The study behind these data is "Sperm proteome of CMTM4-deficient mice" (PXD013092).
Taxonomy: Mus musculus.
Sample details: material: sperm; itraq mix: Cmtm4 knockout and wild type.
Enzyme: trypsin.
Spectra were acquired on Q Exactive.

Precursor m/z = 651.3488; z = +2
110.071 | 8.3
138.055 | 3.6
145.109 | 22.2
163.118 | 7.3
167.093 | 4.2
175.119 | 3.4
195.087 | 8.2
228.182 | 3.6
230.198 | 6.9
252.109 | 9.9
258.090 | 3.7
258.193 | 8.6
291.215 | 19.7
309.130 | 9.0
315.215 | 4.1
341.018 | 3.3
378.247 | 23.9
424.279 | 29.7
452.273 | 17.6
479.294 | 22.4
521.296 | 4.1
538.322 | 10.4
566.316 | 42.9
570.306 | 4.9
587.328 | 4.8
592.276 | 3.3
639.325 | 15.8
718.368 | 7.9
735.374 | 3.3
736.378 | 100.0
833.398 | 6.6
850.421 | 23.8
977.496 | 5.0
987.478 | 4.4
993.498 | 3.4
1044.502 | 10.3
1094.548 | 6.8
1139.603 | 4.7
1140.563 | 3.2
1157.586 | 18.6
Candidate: [iTRAQ4plex]-LGHNPC[Carbamidomethyl]TSK[iTRAQ4plex] - 99%
Mods: an iTRAQ 4-plex tag on the N-terminus, carbamidomethylation on C6 and an iTRAQ 4-plex tag on K9 | Calculated monoisotopic mass: 1300.6801 Da | Precursor mass error: +2.2 ppm | Matched intensity: 83% | Bonds covered: 8 of 8 | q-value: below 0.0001 | Protein match: GLI pathogenesis-related 1 like 3 (Glipr1l3, A0A1W2P7V2) | Measured neutral mass: 1300.683 Da
Fragment ions: 110.071 imm. H | 145.109 tag ion | 167.093 internal GH-CO | 195.087 internal GH | 230.198 a1 | 252.109 internal HN | 258.090 internal PC[Carbamidomethyl] | 258.193 b1 | 291.215 y1 | 309.130 internal GHN | 315.215 b2 | 378.247 y2 | 424.279 a3 | 452.273 b3 | 479.294 y3 | 538.322 a4 | 566.316 b4 | 639.325 y4 | 718.368 y5-H2O | 736.378 y5 | 833.398 y6-NH3 | 850.421 y6 | 987.478 y7 | 1044.502 y8